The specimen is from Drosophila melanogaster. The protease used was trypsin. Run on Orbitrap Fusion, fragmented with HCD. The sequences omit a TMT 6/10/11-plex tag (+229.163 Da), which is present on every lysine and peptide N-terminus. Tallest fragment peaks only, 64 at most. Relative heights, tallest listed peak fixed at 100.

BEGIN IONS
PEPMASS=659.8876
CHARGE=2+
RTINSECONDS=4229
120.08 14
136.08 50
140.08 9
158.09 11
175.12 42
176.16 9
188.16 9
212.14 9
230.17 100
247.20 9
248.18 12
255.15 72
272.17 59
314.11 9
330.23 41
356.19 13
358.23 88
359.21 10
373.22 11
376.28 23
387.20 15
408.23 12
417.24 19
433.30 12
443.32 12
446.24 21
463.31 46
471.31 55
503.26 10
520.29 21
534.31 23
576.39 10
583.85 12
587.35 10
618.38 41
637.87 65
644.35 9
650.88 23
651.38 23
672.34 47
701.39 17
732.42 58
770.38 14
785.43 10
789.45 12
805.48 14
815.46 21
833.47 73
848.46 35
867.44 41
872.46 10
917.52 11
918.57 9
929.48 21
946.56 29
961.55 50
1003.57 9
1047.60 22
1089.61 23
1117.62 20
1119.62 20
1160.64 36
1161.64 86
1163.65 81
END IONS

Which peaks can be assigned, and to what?
175.12 y1
272.17 y2
373.22 y3
587.35 y5
701.39 y6
848.46 y7
961.55 y8
358.23 b1
471.31 b2
618.38 b3
732.42 b4
833.47 b5
946.56 b6
1047.60 b7
158.09 y1-17
255.15 y2-17
356.19 y3-17
815.46 b5-18
330.23 a1
443.32 a2
805.48 a5
918.57 a6
650.88 p-18^2
651.38 p-17^2
120.08 immonium F
230.17 intact tag

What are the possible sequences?
QLFNTLTPR (0.99)

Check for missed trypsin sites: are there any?
No, none.

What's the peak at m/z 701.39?
The peak at m/z 701.39 comes from y6, that is, the last 6 residues (NTLTPR), charge 1+.